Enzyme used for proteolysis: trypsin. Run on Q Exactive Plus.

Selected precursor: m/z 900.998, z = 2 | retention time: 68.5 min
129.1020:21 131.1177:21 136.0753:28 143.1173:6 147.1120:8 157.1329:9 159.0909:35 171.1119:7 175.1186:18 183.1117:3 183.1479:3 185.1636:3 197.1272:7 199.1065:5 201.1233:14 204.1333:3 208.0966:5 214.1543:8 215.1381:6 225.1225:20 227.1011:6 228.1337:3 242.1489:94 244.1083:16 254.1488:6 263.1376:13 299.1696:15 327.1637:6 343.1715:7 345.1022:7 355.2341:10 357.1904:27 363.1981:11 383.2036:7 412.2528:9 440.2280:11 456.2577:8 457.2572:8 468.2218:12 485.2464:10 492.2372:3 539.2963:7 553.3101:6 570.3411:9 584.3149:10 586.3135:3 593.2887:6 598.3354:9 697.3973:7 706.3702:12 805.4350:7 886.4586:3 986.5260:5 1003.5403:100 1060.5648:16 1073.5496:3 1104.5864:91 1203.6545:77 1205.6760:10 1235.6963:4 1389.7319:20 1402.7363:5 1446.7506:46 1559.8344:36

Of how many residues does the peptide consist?
Peptide length = 16 residues.

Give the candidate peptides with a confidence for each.
#1 IQLGWVTPTVLTETSR: very high, 99%

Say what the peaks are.
175.1186 y1 | 363.1981 y3 | 492.2372 y4 | 593.2887 y5 | 706.3702 y6 | 805.4350 y7 | 1003.5403 y9 | 1104.5864 y10 | 1203.6545 y11 | 1389.7319 y12 | 1446.7506 y13 | 1559.8344 y14 | 242.1489 b2 | 355.2341 b3 | 412.2528 b4 | 598.3354 b5 | 697.3973 b6 | 225.1225 b2-17 | 214.1543 a2 | 570.3411 a5 | 143.1173 internal LG-28 | 171.1119 internal LG | 183.1117 internal VT-18 | 197.1272 internal LT-18 | 199.1065 internal TP | 201.1233 internal VT | 215.1381 internal LT | 244.1083 internal GW | 299.1696 internal QLG | 357.1904 internal LGW | 456.2577 internal LGWV | 485.2464 internal QLGW | 159.0909 imm. W

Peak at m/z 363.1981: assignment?
m/z 363.1981 is assigned as y3, that is, the last 3 residues (TSR), charge 1+.

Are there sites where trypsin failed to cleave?
Missed cleavages: none.

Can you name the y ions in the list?
y1, y3, y4, y5, y6, y7, y9, y10, y11, y12, y13 and y14.